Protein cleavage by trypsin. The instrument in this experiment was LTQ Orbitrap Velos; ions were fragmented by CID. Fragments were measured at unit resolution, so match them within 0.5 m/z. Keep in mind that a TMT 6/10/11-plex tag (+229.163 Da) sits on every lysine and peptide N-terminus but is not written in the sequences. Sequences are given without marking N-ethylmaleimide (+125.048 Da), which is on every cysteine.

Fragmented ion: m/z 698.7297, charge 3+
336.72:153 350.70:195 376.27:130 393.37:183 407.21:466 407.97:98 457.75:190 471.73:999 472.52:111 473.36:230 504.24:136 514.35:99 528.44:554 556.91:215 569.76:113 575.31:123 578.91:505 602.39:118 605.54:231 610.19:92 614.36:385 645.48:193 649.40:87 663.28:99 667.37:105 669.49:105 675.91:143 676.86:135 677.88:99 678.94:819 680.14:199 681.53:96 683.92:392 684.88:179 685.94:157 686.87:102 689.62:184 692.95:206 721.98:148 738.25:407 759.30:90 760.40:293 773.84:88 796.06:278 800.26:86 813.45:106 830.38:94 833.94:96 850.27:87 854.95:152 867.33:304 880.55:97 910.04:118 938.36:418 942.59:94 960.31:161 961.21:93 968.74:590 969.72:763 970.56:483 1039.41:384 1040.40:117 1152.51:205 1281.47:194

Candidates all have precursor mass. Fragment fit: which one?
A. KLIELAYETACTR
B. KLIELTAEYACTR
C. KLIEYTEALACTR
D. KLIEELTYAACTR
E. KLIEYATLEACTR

B, i.e. KLIELTAEYACTR.

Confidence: almost certain, 99%
Fragment annotation:
ion	m/z
b2^2	350.70
b3^2	407.21
b4^2	471.73
y3	504.24
b5^2	528.44
y4	575.31
b6^2	578.91
b7-H2O^2	605.54
b7^2	614.36
b8^2	678.94
parent-H2O^3	692.95
y5	738.25
b9^2	760.40
b10^2	796.06
y6-NH3	850.27
y6	867.33
b11^2	910.04
y7	938.36
b4	942.59
y8	1039.41
y8 M+1	1040.40
y9	1152.51
y10	1281.47